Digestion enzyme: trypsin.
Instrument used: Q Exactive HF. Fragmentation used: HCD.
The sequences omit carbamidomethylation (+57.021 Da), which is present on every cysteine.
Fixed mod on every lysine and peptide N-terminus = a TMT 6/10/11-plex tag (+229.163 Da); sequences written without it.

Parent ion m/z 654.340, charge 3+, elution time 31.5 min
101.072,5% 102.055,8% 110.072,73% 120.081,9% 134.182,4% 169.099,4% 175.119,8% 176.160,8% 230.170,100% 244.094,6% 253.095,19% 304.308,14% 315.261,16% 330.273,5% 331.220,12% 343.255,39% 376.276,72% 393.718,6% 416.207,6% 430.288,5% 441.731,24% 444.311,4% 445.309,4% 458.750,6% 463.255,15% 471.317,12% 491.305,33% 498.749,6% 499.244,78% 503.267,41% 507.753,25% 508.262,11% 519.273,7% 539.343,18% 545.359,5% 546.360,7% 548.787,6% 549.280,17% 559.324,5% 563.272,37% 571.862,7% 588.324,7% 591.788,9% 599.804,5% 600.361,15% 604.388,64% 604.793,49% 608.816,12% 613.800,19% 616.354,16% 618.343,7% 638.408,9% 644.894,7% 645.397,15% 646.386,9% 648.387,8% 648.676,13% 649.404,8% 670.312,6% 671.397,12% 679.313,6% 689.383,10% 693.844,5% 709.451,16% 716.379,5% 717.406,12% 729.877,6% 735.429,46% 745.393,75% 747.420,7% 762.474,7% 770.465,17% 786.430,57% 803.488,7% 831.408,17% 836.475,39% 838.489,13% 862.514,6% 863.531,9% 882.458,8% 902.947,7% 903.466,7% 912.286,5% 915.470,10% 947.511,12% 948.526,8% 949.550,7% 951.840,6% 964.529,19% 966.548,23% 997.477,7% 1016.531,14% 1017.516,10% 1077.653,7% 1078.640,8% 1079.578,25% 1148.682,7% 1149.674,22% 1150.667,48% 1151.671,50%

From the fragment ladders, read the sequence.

Precursor (3+) at m/z 654.340: neutral mass 1959.998 Da.

Starting from water plus a proton (19.018), the y series reads from the C-terminus:
y1 376.276: +357.258 = K(+229.16)
y2 491.305: +115.029 = D
y3 604.388: +113.083 = L/I
y4 735.429: +131.041 = M
y5 836.475: +101.046 = T
y6 964.529: +128.054 = Q
From: last y ion; to: whole peptide (MH+); difference: 996.48 = a gap, left open

The b-ion series, read from the N-terminus, with a start of 1.007 (one proton):
b(n) 503.267: +502.260 = possibly C(+57.02) + L/I, or S + W, after taking off the terminal +229.16
b(n) 616.354: +113.087 = L/I
b(n) 745.393: +129.039 = E
b(n) 882.458: +137.065 = H
b(n) 997.477: +115.019 = D

That gives [502.260 Da]LEHDQTMLDK; these steps do not settle the rest. I and L are not distinguished.

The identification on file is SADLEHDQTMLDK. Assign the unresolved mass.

- [+229.1629]-SAD: calculated 502.259, observed 502.260
Whole peptide: calculated 1959.998 Da, measured 1959.998.

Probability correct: 0.99
Ions assigned: intact tag at 230.170; b_7++ at 499.244; b_5 at 745.393; imm H at 110.072; y_1 at 376.276; y_3 at 604.388; b_9-H2O++ at 604.793; y_4 at 735.429; b_3 at 503.267; y_5 at 836.475; b_8++ at 563.272; y_2 at 491.305; b_6++ at 441.731; y_6 at 964.529; b_9++ at 613.800; internal-HD at 253.095; b_4 at 616.354; y_6-NH3 at 947.511; y_8++ at 608.816; b_6 at 882.458; imm E at 102.055; b_7 at 997.477; b_10-H2O++ at 670.312; b_10++ at 679.313; y_10++ at 729.877; internal-DQ at 244.094; y_8-H2O++ at 599.804; imm Q at 101.072